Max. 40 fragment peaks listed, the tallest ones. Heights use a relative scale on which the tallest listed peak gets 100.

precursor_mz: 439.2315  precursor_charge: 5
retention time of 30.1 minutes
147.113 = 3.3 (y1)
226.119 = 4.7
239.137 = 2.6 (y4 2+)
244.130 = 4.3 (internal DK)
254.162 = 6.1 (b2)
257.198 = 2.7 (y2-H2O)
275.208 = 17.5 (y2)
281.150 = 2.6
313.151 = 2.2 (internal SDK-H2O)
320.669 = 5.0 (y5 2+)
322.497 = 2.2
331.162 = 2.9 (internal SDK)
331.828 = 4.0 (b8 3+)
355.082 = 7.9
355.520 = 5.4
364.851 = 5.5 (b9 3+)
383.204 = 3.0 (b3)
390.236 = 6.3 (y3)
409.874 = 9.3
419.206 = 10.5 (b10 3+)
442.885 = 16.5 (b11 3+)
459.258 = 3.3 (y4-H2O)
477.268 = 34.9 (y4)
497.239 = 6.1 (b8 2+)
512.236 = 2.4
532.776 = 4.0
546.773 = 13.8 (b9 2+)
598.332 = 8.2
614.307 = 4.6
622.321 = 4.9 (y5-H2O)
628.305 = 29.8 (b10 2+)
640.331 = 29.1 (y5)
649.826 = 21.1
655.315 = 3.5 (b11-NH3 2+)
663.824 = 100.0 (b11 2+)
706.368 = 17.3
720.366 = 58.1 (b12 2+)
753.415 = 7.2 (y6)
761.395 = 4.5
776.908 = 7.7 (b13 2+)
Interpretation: RPEGMHREVYALLYSDKK, 99%
Mods: none
Calculated mass: 2191.1208 Da
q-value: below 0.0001

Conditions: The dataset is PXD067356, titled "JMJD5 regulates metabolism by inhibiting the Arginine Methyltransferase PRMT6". Species listed for the study: Homo sapiens and Mus musculus. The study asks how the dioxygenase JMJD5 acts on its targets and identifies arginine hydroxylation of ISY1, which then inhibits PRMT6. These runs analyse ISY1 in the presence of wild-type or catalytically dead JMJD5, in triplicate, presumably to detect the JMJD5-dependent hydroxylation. Recorded for this sample: genotype: JMJD5 catalytically dead mutant. Proteolytic enzyme: trypsin. Instrument: Orbitrap Fusion Lumos, HCD.